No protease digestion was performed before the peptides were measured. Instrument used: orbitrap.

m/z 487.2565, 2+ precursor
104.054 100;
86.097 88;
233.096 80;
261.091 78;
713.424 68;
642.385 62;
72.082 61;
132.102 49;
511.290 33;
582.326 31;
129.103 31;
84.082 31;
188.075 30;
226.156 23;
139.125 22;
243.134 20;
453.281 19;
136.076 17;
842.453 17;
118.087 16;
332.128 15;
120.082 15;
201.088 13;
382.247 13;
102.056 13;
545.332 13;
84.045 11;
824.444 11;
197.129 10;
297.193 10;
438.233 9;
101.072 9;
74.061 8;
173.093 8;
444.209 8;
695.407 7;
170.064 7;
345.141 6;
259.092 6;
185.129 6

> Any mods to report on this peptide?
Modifications to report: none.

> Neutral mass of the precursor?
The neutral mass is 972.498 Da, from (m/z − 1.00728) × 2.

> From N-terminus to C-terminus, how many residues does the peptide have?
9 residues long.

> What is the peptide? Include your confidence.
- MEAPKGVEI (confidence 99%)

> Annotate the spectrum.
immonium M 104.054 | immonium L/I 86.097 | a2 233.096 | b2 261.091 | y7 713.424 | y6 642.385 | immonium V 72.082 | y1 132.102 | int. PKGVE 511.290 | immonium K-NH3 84.082 | int. PK 226.156 | y2-H2O 243.134 | b3 332.128 | int. EA 201.088 | int. PKGV 382.247 | immonium E 102.056 | y5 545.332 | immonium E-H2O 84.045 | int. APK 297.193 | int. EA-CO 173.093 | y7-H2O 695.407